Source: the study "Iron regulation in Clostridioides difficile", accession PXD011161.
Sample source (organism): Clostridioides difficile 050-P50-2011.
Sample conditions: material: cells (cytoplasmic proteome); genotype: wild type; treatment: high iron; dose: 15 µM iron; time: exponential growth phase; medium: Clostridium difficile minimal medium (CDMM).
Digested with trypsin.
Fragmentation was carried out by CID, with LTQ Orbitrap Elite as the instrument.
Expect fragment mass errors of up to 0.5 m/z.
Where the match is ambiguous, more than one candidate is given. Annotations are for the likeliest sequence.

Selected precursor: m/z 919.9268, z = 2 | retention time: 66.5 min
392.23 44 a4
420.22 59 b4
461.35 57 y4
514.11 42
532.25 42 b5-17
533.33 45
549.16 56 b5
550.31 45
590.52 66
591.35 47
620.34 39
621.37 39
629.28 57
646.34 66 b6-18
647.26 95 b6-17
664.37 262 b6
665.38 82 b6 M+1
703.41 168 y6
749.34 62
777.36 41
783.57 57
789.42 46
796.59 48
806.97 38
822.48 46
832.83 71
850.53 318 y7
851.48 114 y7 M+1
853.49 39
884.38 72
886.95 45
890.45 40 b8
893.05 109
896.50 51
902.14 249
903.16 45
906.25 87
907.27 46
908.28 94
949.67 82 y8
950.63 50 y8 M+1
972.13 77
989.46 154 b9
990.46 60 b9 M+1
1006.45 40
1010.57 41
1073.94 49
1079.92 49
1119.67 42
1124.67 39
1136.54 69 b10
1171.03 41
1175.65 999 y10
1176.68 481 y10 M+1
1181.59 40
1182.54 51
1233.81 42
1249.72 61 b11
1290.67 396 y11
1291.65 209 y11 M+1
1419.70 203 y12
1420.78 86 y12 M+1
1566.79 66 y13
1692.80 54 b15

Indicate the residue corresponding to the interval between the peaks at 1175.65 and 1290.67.
The residue matching the gap of 115.02 is aspartate (D), residue mass 115.03.

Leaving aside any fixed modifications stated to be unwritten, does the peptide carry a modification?
No modifications to list.

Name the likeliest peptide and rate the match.
TGNFEDPEVFLEEGQK, secure